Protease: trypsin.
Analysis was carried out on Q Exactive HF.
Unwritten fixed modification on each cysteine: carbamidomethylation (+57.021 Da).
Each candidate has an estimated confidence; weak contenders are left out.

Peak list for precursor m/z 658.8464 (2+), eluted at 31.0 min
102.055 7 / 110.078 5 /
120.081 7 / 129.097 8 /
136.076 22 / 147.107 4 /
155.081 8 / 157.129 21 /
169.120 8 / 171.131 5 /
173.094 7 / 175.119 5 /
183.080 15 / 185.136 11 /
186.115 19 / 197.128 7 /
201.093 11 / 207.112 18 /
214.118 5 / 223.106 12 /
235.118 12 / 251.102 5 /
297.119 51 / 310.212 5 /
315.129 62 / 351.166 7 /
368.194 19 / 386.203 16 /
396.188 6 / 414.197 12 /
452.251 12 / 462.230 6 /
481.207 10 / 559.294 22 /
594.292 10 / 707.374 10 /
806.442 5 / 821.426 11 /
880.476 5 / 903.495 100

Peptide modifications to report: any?
No reportable modification.

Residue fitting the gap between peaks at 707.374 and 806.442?
The match is valine (V): gap 99.068, residue mass 99.068.

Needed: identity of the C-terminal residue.
Lysine, i.e. K.

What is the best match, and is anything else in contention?
EANVPVILCSSK (99%)

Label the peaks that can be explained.
- 903.495: y8+
- 315.129: b3+
- 297.119: b3-H2O+
- 386.203: a4+
- 414.197: b4+
- 452.251: y8++
- 481.207: y4+
- 594.292: y5+
- 707.374: y6+
- 173.094: a2+
- 197.128: int(VP)
- 102.055: a1+
- 396.188: b4-H2O+
- 806.442: y7+
- 310.212: int(PVI)
- 214.118: int(NV)

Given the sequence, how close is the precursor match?
The error is -1.8 ppm relative to the theoretical m/z of 658.8476.